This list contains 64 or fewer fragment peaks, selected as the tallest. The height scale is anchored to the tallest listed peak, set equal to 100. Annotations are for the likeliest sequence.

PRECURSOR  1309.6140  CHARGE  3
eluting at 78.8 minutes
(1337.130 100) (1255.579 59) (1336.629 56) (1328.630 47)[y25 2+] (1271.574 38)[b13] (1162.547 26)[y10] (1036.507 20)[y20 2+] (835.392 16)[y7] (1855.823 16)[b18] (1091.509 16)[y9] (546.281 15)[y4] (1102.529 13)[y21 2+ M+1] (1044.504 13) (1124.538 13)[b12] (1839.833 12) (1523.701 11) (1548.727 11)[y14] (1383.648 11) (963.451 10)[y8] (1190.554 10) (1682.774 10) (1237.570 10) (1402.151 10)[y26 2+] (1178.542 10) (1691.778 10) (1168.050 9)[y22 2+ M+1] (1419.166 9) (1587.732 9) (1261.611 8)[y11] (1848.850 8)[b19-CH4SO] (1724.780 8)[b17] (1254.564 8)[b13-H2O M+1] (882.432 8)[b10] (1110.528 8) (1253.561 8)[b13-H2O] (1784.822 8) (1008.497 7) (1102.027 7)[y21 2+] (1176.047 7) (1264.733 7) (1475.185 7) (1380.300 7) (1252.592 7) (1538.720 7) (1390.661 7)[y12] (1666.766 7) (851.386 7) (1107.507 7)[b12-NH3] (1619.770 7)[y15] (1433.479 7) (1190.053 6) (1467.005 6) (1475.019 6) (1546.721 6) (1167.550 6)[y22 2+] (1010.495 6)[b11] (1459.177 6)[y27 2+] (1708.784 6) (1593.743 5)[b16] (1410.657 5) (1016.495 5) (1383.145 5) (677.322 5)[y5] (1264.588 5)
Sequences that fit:
- VSAPPGSSAQQNM[Oxidation]PPQMMGGPIQASAEVAQQGTMWQGR, probability 85%
Modifications: oxidation on M13; Chemical formula: C163H260N50O55S4; Calculated mass: 3925.7968 Da; Precursor mass error: +5.9 ppm; Intensity explained: 44%; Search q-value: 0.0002; Protein's organism: Mus musculus

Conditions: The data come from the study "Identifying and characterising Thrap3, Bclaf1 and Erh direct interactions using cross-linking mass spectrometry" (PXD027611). This sample is of Mus musculus origin. The proteins underwent trypsin digestion. Data were collected with CID fragmentation on Orbitrap Fusion Lumos.